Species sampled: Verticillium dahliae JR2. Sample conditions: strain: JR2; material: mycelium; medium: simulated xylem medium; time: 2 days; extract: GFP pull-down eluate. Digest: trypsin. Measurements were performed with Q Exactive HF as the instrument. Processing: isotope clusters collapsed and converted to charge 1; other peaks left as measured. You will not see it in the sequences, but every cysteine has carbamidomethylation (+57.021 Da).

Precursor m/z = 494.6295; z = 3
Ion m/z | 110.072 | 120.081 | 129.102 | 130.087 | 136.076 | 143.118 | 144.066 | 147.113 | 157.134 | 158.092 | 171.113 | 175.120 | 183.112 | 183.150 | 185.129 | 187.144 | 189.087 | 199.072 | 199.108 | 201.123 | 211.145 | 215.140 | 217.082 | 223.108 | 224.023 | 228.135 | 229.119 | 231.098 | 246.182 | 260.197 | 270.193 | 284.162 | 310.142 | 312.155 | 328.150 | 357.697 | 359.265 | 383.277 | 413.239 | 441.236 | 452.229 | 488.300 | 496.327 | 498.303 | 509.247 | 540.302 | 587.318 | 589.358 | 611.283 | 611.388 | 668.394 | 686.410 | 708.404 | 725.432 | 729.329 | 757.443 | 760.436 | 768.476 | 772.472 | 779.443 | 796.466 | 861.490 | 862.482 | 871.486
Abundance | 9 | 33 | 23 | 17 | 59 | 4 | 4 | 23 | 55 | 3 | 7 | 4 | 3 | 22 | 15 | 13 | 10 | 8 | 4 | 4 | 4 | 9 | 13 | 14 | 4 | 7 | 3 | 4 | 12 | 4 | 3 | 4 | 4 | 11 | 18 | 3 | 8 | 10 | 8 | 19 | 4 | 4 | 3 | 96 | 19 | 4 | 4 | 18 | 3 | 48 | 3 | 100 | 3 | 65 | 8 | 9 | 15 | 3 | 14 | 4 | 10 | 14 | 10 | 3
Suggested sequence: RLIDLNAPTEIVK
Assignment confidence: 99%
Mods: none | Molecular formula: C66H116N18O20 | Calculated monoisotopic mass: 1480.8613 Da | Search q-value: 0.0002 | Source protein: Small ribosomal subunit protein uS10 domain-containing protein (BJF96_g6860, A0A2J8FD94) | Protein's organism: Verticillium dahliae | Precursor neutral mass: 1480.867 Da
Assigned peaks: 129.102: y1-H2O, 130.087: y1-NH3, 147.113: y1, 171.113: internal PT-CO, 199.108: internal PT, 201.123: internal ID-CO, 228.135: internal LN, 229.119: internal ID, 231.098: internal TE, 246.182: y2, 270.193: b2, 310.142: internal PTE-H2O, 328.150: internal PTE, 359.265: y3, 383.277: b3, 441.236: internal PTEI, 498.303: b4, 540.302: internal PTEIV, 589.358: y5, 611.388: b5, 686.410: y6, 708.404: b6-NH3, 725.432: b6, 757.443: y7, 768.476: a7, 779.443: b7-NH3, 796.466: b7, 871.486: y8